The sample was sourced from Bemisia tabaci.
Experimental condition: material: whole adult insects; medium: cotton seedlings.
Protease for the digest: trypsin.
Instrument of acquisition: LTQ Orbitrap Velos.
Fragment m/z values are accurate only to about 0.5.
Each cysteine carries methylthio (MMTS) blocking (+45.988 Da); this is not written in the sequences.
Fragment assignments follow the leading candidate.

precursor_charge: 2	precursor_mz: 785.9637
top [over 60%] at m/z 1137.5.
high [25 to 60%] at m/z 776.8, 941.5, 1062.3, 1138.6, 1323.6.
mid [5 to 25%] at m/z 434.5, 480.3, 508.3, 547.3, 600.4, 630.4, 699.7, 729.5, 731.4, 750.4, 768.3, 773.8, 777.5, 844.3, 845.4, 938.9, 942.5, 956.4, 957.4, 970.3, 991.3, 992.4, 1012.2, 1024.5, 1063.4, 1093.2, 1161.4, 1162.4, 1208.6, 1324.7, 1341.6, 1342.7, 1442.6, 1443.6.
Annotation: 1137.5 is y11, 941.5 is y9, 1138.6 is y11 isotope, 1323.6 is b13, 776.8 is precursor-18^2+, 844.3 is y8, 942.5 is y9 isotope, 630.4 is b6, 1324.7 is b13 isotope, 1442.6 is y14, 547.3 is y5, 1024.5 is b10, 1342.7 is y13 isotope, 1341.6 is y13, 731.4 is y7, 1443.6 is y14 isotope, 1208.6 is b12, 845.4 is y8 isotope
Proposed peptides:
1. KTGFPVPIAIALDTK - 0.99
Modifications: none
Chemical formula: C74H123N17O20
Calculated monoisotopic mass: 1569.9130 Da
Share of listed intensity explained: 61%
Observed mass: 1569.913 Da
Stretches of unproven order: G3-F4, P5-V6, A9-I10, A11-L12, T14-K15